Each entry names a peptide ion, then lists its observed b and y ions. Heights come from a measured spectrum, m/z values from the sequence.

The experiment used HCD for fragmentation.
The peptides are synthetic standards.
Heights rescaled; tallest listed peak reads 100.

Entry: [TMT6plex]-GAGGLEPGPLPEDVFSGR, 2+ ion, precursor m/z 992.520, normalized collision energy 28
175.119  4.0 [y1]
232.140  2.0 [y2]
287.192  3.0 [b1]
319.172  3.0 [y3]
358.229  9.0 [b2]
415.250  4.0 [b3]
466.241  4.0 [y4]
472.272  5.0 [b4]
565.309  43.0 [y5]
585.356  18.0 [b5]
635.825  2.0 [y12^2]
680.336  9.0 [y6]
714.398  100.0 [b6]
811.451  2.0 [b7]
868.473  7.0 [b8]
906.432  17.0 [y8]
1078.609  19.0 [b10]
1116.568  4.0 [y10]
1173.590  5.0 [y11]
1270.643  59.0 [y12]
1304.705  3.0 [b12]
1399.685  7.0 [y13]
1419.732  19.0 [b13]
1518.800  3.0 [b14]
1626.812  3.0 [y16]

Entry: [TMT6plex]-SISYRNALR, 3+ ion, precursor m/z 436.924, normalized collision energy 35
175.119  100.0 [y1]
288.203  15.0 [y2]
315.196  3.0 [y5^2]
317.202  23.0 [b1]
359.240  23.0 [y3]
396.727  8.0 [y6^2]
418.745  27.0 [b5^2]
430.286  45.0 [b2]
440.243  9.0 [y7^2]
473.283  54.0 [y4]
475.766  43.0 [b6^2]
496.785  11.0 [y8^2]
511.285  81.0 [b7^2]
517.318  66.0 [b3]
567.827  49.0 [b8^2]
680.382  11.0 [b4]

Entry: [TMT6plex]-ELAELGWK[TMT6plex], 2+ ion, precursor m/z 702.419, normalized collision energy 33
359.213  91.0 [b1]
376.276  66.0 [y1]
472.297  61.0 [b2]
543.334  48.0 [b3]
562.355  30.0 [y2]
619.377  92.0 [y3]
672.377  100.0 [b4]
732.461  75.0 [y4]
785.461  56.0 [b5]
842.482  42.0 [b6]
861.503  37.0 [y5]
932.540  50.0 [y6]
1028.561  17.0 [b7]
1045.624  48.0 [y7]

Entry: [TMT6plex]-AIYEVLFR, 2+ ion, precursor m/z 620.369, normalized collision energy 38
175.119  100.0 [y1]
301.207  61.0 [b1]
322.187  11.0 [y2]
414.291  35.0 [b2]
435.271  7.0 [y3]
534.340  31.0 [y4]
577.355  19.0 [b3]
663.382  5.0 [y5]
706.397  66.0 [b4]
805.466  44.0 [b5]
826.446  13.0 [y6]
918.550  20.0 [b6]
939.530  12.0 [y7]
1065.618  5.0 [b7]

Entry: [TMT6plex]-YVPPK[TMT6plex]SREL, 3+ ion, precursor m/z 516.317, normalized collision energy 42
132.102  7.0 [y1]
393.234  93.0 [b1]
417.246  3.0 [y3]
479.798  8.0 [y6^2]
492.302  100.0 [b2]
504.278  5.0 [y4]
522.336  26.0 [b5^2]
528.324  81.0 [y7^2]
565.852  10.0 [b6^2]
577.858  16.0 [y8^2]
686.407  4.0 [b4]
958.588  11.0 [y6]
1055.641  31.0 [y7]
1154.709  4.0 [y8]

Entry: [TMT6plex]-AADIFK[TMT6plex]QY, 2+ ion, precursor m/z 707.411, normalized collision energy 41
301.207  20.0 [b1]
372.244  11.0 [b2]
487.271  100.0 [b3]
552.845  6.0 [b6^2]
600.355  27.0 [b4]
616.874  2.0 [b7^2]
667.398  12.0 [y3]
747.424  15.0 [b5]
814.466  9.0 [y4]
927.550  7.0 [y5]
1042.577  2.0 [y6]
1113.614  3.0 [y7]

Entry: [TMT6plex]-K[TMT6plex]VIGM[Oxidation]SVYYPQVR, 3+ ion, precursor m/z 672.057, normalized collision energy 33
175.119  100.0 [y1]
250.153  6.0 [y4^2]
274.187  5.0 [y2]
294.218  54.0 [b1^2]
331.685  2.0 [y5^2]
343.752  85.0 [b2^2]
400.294  99.0 [b3^2]
402.246  7.0 [y3]
428.805  47.0 [b4^2]
499.299  53.0 [y4]
502.322  18.0 [b5^2]
545.838  32.0 [b6^2]
587.428  13.0 [b1]
595.373  38.0 [b7^2]
662.362  31.0 [y5]
676.904  32.0 [b8^2]
686.497  5.0 [b2]
758.436  14.0 [b9^2]
799.581  4.0 [b3]
806.962  6.0 [b10^2]
825.425  35.0 [y6]
856.602  3.0 [b4]
920.526  7.0 [b12^2]
924.494  14.0 [y7]
1011.526  16.0 [y8]
1158.561  6.0 [y9]
1215.583  3.0 [y10]

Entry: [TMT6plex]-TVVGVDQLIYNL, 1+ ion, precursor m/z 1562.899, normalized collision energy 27
331.218  3.0 [b1]
430.286  12.0 [b2]
529.355  23.0 [b3]
586.376  8.0 [b4]
685.445  23.0 [b5]
800.472  61.0 [b6]
928.530  34.0 [b7]
1041.614  69.0 [b8]
1133.620  2.0 [y10]
1154.698  100.0 [b9]
1317.762  44.0 [b10]
1431.804  23.0 [b11]

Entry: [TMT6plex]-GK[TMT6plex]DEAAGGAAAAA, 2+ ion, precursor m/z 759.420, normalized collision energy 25
161.092  2.0 [y2]
232.129  2.0 [y3]
303.166  1.0 [y4]
515.800  6.0 [b6^2]
544.311  2.0 [b7^2]
572.822  4.0 [b8^2]
608.340  22.0 [b9^2]
643.859  54.0 [b10^2]
679.377  100.0 [b11^2]
714.896  97.0 [b12^2]
888.519  1.0 [b4]
959.556  1.0 [b5]
1030.593  2.0 [b6]
1087.615  1.0 [b7]
1215.673  1.0 [b9]
1286.710  2.0 [b10]

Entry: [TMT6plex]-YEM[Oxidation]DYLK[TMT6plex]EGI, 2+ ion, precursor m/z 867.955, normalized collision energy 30
393.234  61.0 [b1]
522.276  63.0 [b2]
669.312  9.0 [b3]
675.424  42.0 [y4]
709.375  59.0 [b7^2]
773.897  94.0 [b8^2]
784.339  66.0 [b4]
788.508  25.0 [y5]
802.408  31.0 [b9^2]
947.402  7.0 [b5]
951.571  100.0 [y6]
1060.486  9.0 [b6]
1066.598  13.0 [y7]
1213.634  9.0 [y8]
1342.676  7.0 [y9]

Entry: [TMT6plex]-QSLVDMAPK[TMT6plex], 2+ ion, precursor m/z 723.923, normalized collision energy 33
358.229  32.0 [b1]
376.276  10.0 [y1]
445.261  20.0 [b2]
473.328  100.0 [y2]
544.366  23.0 [y3]
558.345  27.0 [b3]
657.413  19.0 [b4]
675.406  45.0 [y4]
772.440  69.0 [b5]
790.433  21.0 [y5]
889.501  19.0 [y6]
903.481  29.0 [b6]
974.518  45.0 [b7]
1002.586  8.0 [y7]
1089.618  24.0 [y8]

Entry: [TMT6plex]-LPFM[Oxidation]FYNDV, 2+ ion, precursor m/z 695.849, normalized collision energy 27
118.086  3.0 [y1]
233.113  17.0 [y2]
343.254  29.0 [b1]
347.156  18.0 [y3]
510.219  6.0 [y4]
587.375  27.0 [b3]
657.288  2.0 [y5]
734.411  91.0 [b4]
881.479  100.0 [b5]
1044.543  34.0 [b6]
1048.444  2.0 [y8]
1158.586  13.0 [b7]
1273.612  6.0 [b8]

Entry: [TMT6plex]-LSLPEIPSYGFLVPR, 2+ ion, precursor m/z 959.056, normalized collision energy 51
175.119  36.0 [y1]
272.172  30.0 [y2]
343.254  96.0 [b1]
371.240  5.0 [y3]
430.286  100.0 [b2]
484.324  3.0 [y4]
543.370  44.0 [b3]
631.393  1.0 [y5]
640.423  4.0 [b4]
688.414  2.0 [y6]
769.466  36.0 [b5]
851.477  1.0 [y7]
882.550  6.0 [b6]
938.509  1.0 [y8]
1035.562  3.0 [y9]
1148.646  1.0 [y10]